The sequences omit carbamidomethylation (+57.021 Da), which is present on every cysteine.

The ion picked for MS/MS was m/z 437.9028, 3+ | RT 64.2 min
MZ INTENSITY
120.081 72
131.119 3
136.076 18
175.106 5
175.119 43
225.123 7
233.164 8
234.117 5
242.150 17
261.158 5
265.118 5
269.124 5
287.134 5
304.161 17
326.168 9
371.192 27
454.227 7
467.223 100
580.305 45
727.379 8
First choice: LQELTFLYER - firm
Mods: none
Molecular formula: C61H94N14O18
Precursor mass error: -0.4 ppm
Matched intensity: 92%
Bonds covered: 7 of 9
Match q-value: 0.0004
From protein: Kinesin heavy chain isoform 5A (KIF5A, Q12840)
Position in protein: 763-772
Species: Homo sapiens
Measured neutral mass: 1310.687 Da
Order not shown by the fragments: L1-Q2, L4-T5
Peak labels:
F immonium	120.081
Y immonium	136.076
y1	175.119
b2-NH3	225.123
FL-CO internal	233.164
y3++	234.117
b2	242.150
FL internal	261.158
y2-NH3	287.134
y2	304.161
b3	371.192
y3	467.223
y4	580.305
y5	727.379

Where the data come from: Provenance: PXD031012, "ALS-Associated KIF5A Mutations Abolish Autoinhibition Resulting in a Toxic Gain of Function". The sample was prepared from Homo sapiens. Proteolytic enzyme: trypsin.